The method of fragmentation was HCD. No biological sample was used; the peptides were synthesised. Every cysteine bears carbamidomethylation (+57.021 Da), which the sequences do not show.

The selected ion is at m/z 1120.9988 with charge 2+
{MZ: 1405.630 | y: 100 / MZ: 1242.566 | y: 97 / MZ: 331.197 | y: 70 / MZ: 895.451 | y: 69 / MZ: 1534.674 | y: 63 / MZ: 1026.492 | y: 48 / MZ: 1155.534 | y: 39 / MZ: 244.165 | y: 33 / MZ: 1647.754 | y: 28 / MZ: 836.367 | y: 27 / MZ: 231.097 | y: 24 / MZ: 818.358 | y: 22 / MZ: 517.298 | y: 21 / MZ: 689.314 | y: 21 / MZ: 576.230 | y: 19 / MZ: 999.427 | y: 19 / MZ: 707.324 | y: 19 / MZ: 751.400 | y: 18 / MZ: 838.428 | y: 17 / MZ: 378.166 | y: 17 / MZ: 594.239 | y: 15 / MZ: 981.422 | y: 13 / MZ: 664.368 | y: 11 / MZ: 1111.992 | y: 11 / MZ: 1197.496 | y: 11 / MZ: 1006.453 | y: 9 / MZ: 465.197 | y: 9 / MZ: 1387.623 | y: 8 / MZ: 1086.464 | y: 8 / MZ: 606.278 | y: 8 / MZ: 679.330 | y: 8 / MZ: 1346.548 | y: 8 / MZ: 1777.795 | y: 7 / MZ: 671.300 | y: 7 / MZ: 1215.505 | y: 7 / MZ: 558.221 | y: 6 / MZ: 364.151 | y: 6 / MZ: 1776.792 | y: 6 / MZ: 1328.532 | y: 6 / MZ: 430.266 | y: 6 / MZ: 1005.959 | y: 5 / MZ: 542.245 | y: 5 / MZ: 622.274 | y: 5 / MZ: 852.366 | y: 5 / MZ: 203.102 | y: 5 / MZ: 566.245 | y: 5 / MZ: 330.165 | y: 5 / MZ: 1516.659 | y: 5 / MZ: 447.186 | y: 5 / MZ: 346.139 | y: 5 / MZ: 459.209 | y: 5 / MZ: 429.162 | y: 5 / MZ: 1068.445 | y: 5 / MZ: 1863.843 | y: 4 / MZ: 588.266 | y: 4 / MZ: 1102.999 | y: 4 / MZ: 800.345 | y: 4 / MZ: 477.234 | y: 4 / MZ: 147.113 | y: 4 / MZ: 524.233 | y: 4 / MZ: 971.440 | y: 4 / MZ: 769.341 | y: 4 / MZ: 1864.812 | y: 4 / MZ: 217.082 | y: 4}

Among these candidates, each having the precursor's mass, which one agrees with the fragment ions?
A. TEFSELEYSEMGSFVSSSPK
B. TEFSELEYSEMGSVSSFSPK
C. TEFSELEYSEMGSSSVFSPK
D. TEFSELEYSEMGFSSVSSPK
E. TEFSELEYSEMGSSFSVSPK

Choose E, TEFSELEYSEMGSSFSVSPK. The counts of b and y ions that match are 25 for A, 25 for B, 26 for C, 25 for D and 28 for E.

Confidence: firm
Annotated peaks:
- 1405.63: y13+
- 1242.57: y12+
- 331.20: y3+
- 895.45: y9+
- 1534.67: y14+
- 1026.49: y10+
- 1155.53: y11+
- 244.17: y2+
- 1647.75: y15+
- 836.37: b7+
- 231.10: b2+
- 818.36: b7-H2O+
- 517.30: y5+
- 689.31: b6-H2O+
- 576.23: b5-H2O+
- 999.43: b8+
- 707.32: b6+
- 751.40: y7+
- 838.43: y8+
- 378.17: b3+
- 594.24: b5+
- 981.42: b8-H2O+
- 664.37: y6+
- 1111.99: prec-H2O++
- 1197.50: b10-H2O+
- 1006.45: y18++ iso1
- 465.20: b4+
- 1387.62: y13-H2O+
- 1086.46: b9+
- 679.33: a6+
- 1346.55: b11+
- 1777.80: y16+ iso1
- 1215.51: b10+
- 364.15: internal EFS
- 1776.79: y16+
- 1328.53: b11-H2O+
- 430.27: y4+
- 1005.96: y18++
- 203.10: a2+
- 566.25: a5+
- 330.17: internal SEL
- 1516.66: y14-H2O+
- 447.19: b4-H2O+
- 346.14: internal EFS-H2O
- 459.21: internal SELE
- 1068.45: b9-H2O+
- 1863.84: y17+
- 477.23: internal FSEL
- 147.11: y1+
- 971.44: a8+
- 217.08: internal SE